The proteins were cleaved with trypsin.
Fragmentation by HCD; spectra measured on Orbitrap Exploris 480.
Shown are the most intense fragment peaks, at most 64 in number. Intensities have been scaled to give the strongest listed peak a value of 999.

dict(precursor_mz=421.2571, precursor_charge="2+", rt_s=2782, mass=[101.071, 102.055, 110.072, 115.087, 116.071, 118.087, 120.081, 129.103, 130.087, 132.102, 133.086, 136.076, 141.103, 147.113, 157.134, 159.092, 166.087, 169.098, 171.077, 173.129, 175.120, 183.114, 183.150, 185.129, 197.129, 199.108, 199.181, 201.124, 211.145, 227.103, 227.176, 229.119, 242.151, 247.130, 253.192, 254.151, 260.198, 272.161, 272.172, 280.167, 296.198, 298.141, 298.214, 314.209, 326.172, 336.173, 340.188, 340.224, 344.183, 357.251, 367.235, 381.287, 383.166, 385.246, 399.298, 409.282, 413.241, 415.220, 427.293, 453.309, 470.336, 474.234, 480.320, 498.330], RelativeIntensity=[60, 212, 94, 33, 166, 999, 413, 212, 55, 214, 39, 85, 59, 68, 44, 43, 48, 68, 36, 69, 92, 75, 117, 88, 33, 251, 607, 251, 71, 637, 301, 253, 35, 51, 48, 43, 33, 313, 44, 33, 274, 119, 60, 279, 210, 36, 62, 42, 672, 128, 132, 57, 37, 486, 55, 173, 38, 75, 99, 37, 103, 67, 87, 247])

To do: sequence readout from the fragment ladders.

The precursor has m/z 421.2571 and charge 2+, which gives a neutral mass of 840.500 Da.

y ions read from the C-terminal end; the starting point is water plus a proton (19.018):
y1 118.087: +99.069 = V
y2 247.130: +129.043 = E
y3 344.183: +97.053 = P
y4 415.220: +71.037 = A
Delta mass, final y ion to intact peptide (MH+): 426.29 = an unresolved gap

Series: b; read from: N-terminus; start: a proton (1.007):
b2 227.176: +226.169 = maybe L/I + L/I
b3 314.209: +87.033 = S
b4 427.293: +113.084 = L/I
b5 498.330: +71.037 = A
What is left from the last b ion to MH+ less water: 325.17 = an unresolved gap

That gives <226.169>SLAPEV; these steps do not settle the rest. Each L may be isoleucine.

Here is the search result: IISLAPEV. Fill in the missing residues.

The gap of 226.169 is II, calculated 226.168.
Its calculated mass is 840.496 Da, and the precursor gives 840.500.

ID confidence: secure
Ion assignments: y1 = 118.09; y2 = 247.13; y3 = 344.18; y4 = 415.22; b2 = 227.18; b3 = 314.21; b4 = 427.29; b5 = 498.33; y2-H2O = 229.12; y3-H2O = 326.17; b3-H2O = 296.20; b4-H2O = 409.28; b5-H2O = 480.32; a2 = 199.18; a4 = 399.30; a5 = 470.34; internal AP-CO = 141.10; internal LA-CO = 157.13; internal AP = 169.10; internal IS-CO = 173.13; internal IS-H2O = 183.11; internal LA = 185.13; internal PE-CO = 199.11; internal IS = 201.12; internal PE = 227.10; internal SLA-H2O = 254.15; internal SLA = 272.16; internal APE = 298.14; internal ISLA = 385.25; imm(E) = 102.06